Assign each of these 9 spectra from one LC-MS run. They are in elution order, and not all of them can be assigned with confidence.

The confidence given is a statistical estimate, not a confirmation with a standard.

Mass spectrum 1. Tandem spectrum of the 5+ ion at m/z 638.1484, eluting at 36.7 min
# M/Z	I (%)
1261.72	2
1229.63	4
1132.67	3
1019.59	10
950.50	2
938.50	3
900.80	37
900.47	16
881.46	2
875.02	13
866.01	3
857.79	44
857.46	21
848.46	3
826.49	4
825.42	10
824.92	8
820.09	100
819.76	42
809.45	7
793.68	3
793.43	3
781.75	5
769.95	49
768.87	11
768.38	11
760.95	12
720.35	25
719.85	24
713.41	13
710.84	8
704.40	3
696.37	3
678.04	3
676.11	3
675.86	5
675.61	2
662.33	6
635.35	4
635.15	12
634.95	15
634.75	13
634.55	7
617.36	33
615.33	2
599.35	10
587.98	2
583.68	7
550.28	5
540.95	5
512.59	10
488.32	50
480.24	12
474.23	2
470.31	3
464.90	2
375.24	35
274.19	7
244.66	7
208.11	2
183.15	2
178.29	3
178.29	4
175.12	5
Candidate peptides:
1. QPE(-h2o)VKEEKPEFDPILLRPVDDLELTVR (very weak)
2. QPEVKE(-h2o)EKPEFDPILLRPVDDLELTVR (very weak)
3. QPEVKEE(-h2o)KPEFDPILLRPVDDLELTVR (very weak)
4. QPEVKEEKPE(-h2o)FDPILLRPVDDLELTVR (very weak)
Measured neutral mass: 3185.706 Da
Labelled peaks (best match): y1+ 175.12 | b2-H2O+ 208.11 | y4++ 244.66 | y2+ 274.19 | y3+ 375.24 | y4-H2O+ 470.31 | b12+++ 480.24 | y4+ 488.32 | b13+++ 512.59 | b14+++ 550.28 | y15+++ 583.68 | b15+++ 587.98 | y5-H2O+ 599.35 | y5+ 617.36 | p-H2O^5 634.55 | p-NH3^5 634.75 | p-NH3^5 isotope 634.95 | p-NH3^5 2nd isotope 635.15 | p-NH3^5 3rd isotope 635.35 | b11++ 662.33 | y12-H2O++ 704.40 | b12-H2O++ 710.84 | y12++ 713.41 | b12++ 719.85 | b12++ isotope 720.35 | y13-H2O++ 760.95 | b13++ 768.38 | b13++ isotope 768.87 | y13++ 769.95 | b21+++ 819.76 | b21+++ isotope 820.09 | b14++ 824.92 | b14++ isotope 825.42 | y14++ 826.49 | b22+++ 857.46 | b22+++ isotope 857.79 | y15-H2O++ 866.01 | y15++ 875.02 | b15++ 881.46 | b23+++ 900.47 | b23+++ isotope 900.80 | b8+ 950.50

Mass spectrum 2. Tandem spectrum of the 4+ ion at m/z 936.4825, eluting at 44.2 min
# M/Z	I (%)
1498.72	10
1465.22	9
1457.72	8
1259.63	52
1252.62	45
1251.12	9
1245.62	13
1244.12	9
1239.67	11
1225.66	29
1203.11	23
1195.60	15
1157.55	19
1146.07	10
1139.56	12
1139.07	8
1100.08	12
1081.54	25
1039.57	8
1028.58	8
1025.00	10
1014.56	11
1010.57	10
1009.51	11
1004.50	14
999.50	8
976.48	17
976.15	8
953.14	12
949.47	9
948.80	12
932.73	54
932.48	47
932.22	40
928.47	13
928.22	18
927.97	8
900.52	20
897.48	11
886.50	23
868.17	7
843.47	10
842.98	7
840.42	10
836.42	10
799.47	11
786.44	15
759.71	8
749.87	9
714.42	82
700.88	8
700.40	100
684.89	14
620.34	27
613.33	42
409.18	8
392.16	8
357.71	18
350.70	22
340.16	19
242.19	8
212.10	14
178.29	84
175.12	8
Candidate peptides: unassigned
Measured neutral mass: 3741.901 Da

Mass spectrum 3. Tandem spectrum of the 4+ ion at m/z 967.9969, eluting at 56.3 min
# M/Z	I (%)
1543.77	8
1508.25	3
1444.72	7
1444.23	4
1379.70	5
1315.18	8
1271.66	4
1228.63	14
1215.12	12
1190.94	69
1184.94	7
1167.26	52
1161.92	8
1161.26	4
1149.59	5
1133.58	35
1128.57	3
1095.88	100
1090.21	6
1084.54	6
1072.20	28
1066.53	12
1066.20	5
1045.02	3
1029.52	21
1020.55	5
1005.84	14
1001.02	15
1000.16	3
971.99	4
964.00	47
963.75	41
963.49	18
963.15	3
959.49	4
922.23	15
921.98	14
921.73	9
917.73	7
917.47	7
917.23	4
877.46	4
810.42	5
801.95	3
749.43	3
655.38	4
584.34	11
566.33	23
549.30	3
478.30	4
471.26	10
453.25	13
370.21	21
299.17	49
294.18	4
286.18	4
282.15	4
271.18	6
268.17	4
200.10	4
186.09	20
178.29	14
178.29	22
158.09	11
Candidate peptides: no confident match
Measured neutral mass: 3867.958 Da

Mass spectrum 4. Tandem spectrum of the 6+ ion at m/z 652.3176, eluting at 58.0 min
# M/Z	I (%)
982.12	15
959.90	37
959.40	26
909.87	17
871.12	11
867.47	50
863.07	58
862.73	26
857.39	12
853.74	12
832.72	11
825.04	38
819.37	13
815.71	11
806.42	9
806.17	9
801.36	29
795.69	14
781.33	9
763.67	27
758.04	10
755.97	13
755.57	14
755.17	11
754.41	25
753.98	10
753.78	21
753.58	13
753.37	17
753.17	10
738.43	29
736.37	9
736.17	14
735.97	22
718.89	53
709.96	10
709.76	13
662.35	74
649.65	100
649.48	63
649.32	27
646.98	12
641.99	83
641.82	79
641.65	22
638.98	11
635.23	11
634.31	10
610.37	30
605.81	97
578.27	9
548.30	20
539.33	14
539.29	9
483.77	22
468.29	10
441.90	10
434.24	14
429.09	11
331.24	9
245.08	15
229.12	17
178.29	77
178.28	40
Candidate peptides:
1. MSM(ox)GHEVVGHW(diox)FNEEVKENLALLDEVEQAAHALK (very weak)
2. M(ox)SMGHEVVGHW(diox)FNEEVKENLALLDEVEQAAHALK (very weak)
Measured neutral mass: 3907.862 Da
Labelled peaks (best match): EV internal 229.12 | DE internal 245.08 | y3+ 331.24 | y8++ 434.24 | y12+++ 441.90 | y4+ 468.29 | y9++ 483.77 | y10-H2O++ 539.29 | y5+ 539.33 | y10++ 548.30 | y11++ 605.81 | y6+ 610.37 | p-CH4SO^6 641.65 | p-CH4SO^6 isotope 641.82 | p-CH4SO^6 2nd isotope 641.99 | p-H2O^6 649.32 | p-NH3^6 649.48 | p-NH3^6 isotope 649.65 | y12++ 662.35 | y13++ 718.89 | y7+ 738.43 | y14++ 754.41 | b19+++ 763.67 | b20+++ 801.36 | b21+++ 825.04 | b22+++ 862.73 | b22+++ isotope 863.07 | y8+ 867.47 | b15++ 909.87 | b16++ 959.40 | b16++ isotope 959.90

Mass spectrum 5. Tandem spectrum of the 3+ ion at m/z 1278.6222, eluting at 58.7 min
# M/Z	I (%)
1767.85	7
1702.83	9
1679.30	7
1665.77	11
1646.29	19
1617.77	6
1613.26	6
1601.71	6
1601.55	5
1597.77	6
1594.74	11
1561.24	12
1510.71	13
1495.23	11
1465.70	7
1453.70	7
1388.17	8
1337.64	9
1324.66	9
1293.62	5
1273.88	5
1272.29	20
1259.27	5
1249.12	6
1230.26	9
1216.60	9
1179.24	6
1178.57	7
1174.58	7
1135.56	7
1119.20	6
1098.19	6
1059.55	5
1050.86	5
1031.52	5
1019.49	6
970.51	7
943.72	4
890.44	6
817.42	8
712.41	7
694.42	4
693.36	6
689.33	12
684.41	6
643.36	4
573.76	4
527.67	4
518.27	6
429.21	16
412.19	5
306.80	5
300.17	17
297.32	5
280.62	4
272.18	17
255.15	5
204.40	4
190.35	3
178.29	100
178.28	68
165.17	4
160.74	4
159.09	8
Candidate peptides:
1. WLELGLTDEEKQNQLEQLAEQYDELKHEFEK as its M+1 isotope (strong)
From protein: DNA-directed RNA polymerase subunit beta (rpoB, P0A8V4) | Measured neutral mass: 3832.845 Da (M+1 peak)
Labelled peaks: W immonium 159.09 | a2+ 272.18 | b2+ 300.17 | b3+ 429.21 | a6+ 684.41 | y5+ 689.33 | b6+ 712.41 | y6+ 817.42 | b17-NH3++ 1019.49 | y8+ 1059.55 | y28+++ 1135.56 | y9+ 1174.58 | y29+++ 1178.57 | p-H2O+++ 1272.29 | y10+ 1337.64 | y11+ 1465.70 | y24++ 1510.71 | y25++ 1561.24 | y12+ 1594.74 | y26++ 1617.77 | y27++ 1646.29 | y13+ 1665.77 | y28++ 1702.83

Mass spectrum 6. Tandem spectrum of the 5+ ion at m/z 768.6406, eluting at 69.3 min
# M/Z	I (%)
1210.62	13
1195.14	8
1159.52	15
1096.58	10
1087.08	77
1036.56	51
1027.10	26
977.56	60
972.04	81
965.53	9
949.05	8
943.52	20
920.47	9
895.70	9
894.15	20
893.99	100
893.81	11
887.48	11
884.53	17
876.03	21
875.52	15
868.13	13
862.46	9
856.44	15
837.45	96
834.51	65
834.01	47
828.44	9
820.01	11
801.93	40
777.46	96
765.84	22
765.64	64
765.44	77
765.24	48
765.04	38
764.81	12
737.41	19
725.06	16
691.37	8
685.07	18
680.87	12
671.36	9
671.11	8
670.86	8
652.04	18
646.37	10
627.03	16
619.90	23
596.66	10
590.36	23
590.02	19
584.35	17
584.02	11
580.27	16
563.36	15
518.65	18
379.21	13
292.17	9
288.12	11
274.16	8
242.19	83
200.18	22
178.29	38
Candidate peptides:
1. GLAHPLKPVVLLGSNGLTEGVLAEIE(me)QALEHHELIK (very weak)
2. GLAHPLKPVVLLGSNGLTEGVLAEIEQALEHHE(me)LIK (very weak)
3. GLAHPLKPVVLLGSNGLTEGVLAEIEQALE(me)HHELIK (very weak)
Measured neutral mass: 3838.167 Da
Labelled peaks (best match): y2-H2O+ 242.19 | TEG internal 288.12 | b4+ 379.21 | b16+++ 518.65 | b11++ 563.36 | b18+++ 590.02 | b18+++ isotope 590.36 | b12++ 619.90 | b20+++ 652.04 | y11++ 680.87 | b21+++ 685.07 | y18+++ 691.37 | y19+++ 725.06 | y12++ 737.41 | p-H2O^5 765.04 | p-NH3^5 765.24 | p-NH3^5 isotope 765.44 | p-NH3^5 2nd isotope 765.64 | p-NH3^5 3rd isotope 765.84 | b16++ 777.46 | y13++ 801.93 | y14-H2O++ 828.44 | b17++ 834.01 | b17++ isotope 834.51 | y14++ 837.45 | b18-H2O++ 875.52 | b18-NH3++ 876.03 | b18++ 884.53 | y7-H2O+ 887.48 | y15++ 893.99 | y16++ 943.52 | b19++ 949.05 | y17++ 972.04 | b20++ 977.56 | b21++ 1027.10 | y18++ 1036.56 | y19++ 1087.08

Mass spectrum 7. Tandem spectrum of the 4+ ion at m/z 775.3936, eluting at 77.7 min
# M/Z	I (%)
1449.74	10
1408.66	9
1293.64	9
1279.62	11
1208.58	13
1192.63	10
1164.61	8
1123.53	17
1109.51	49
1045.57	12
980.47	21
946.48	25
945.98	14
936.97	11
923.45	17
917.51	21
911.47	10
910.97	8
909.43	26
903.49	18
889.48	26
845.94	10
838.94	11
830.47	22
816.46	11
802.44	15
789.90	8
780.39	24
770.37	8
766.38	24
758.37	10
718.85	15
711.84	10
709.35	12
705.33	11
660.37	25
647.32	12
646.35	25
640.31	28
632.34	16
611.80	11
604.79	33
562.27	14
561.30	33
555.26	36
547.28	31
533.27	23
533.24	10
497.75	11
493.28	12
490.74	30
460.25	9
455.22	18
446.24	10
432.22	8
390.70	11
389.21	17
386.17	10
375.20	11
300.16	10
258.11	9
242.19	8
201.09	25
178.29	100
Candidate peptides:
1. HEIISEAEAEVAEIQEQFQSGLVTAGE(me)R(me) (moderate)
Measured neutral mass: 3097.545 Da
Labelled peaks: EA internal 201.09 | QE internal 258.11 | AEV internal 300.16 | QEQ internal 386.17 | y3+ 389.21 | b7++ 390.70 | b8++ 455.22 | y4+ 460.25 | b9++ 490.74 | b4+ 493.28 | QEQF internal 533.24 | b10++ 555.26 | y5+ 561.30 | b11++ 604.79 | b12++ 640.31 | y6+ 660.37 | b6+ 709.35 | b7+ 780.39 | y8+ 830.47 | y15++ 845.94 | b8+ 909.43 | y9+ 917.51 | y17-H2O++ 936.97 | y17++ 945.98 | y17++ isotope 946.48 | b9+ 980.47 | y10+ 1045.57 | b10+ 1109.51 | y11+ 1192.63 | b11+ 1208.58 | b12+ 1279.62 | b13+ 1408.66 | y13+ 1449.74

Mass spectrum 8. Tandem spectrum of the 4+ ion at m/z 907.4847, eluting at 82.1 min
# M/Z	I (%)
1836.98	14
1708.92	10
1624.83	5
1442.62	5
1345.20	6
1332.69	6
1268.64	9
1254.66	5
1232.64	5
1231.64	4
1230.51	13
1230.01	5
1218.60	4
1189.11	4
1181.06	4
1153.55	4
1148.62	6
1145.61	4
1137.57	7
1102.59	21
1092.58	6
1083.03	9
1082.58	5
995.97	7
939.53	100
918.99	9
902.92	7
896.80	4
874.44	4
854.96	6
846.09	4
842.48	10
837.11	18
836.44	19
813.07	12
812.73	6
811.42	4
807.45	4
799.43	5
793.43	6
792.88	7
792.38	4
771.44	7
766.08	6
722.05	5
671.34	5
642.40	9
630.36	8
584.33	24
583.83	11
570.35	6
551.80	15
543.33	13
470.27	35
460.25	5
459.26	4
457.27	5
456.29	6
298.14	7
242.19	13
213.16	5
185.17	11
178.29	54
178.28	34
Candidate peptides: unidentified
Measured neutral mass: 3625.910 Da

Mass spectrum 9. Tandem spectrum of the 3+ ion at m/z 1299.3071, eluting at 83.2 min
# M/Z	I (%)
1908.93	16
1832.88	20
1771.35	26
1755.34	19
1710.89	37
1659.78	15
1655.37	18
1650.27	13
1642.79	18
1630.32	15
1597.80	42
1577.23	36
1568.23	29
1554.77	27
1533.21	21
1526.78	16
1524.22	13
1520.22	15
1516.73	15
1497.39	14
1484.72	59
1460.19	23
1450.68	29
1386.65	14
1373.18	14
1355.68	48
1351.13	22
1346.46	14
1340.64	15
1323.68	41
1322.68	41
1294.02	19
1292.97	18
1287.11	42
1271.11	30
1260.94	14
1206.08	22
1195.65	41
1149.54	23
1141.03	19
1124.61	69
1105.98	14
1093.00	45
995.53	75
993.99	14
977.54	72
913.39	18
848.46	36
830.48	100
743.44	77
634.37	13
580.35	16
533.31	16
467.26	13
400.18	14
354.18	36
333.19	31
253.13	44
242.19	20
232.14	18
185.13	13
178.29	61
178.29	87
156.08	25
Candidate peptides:
1. ALAMGGIFGGEHSGVNDETQNVLLEC(cam)AFFSPLSITGR as its M+1 isotope (strong)
From protein: Phenylalanine--tRNA ligase beta subunit (pheT, Q8XE32) | Measured neutral mass: 3894.899 Da (M+1 peak)
Labelled peaks: b2+ 185.13 | y2+ 232.14 | y3+ 333.19 | y5+ 533.31 | y7+ 743.44 | y8+ 830.48 | y9+ 977.54 | b22++ 1093.00 | y10+ 1124.61 | b23-NH3++ 1141.03 | b23++ 1149.54 | y11+ 1195.65 | b24++ 1206.08 | p-H2O+++ 1292.97 | y12+ 1355.68 | b28-H2O++ 1450.68 | y13+ 1484.72 | b29-H2O++ 1524.22 | b29++ 1533.21 | b30-NH3++ 1568.23 | y14+ 1597.80 | y15+ 1710.89

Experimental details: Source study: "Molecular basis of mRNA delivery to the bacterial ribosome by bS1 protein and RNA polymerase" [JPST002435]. The sample under study is from Escherichia coli. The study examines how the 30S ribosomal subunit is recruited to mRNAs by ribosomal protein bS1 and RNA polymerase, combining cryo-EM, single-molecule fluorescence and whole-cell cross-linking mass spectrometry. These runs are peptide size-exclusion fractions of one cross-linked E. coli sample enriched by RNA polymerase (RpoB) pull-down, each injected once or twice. Conditions of this sample: fraction: peptide SEC fraction 5. Proteins were subjected to digestion with trypsin. Which instrument and fragmentation? Orbitrap Fusion Lumos and HCD.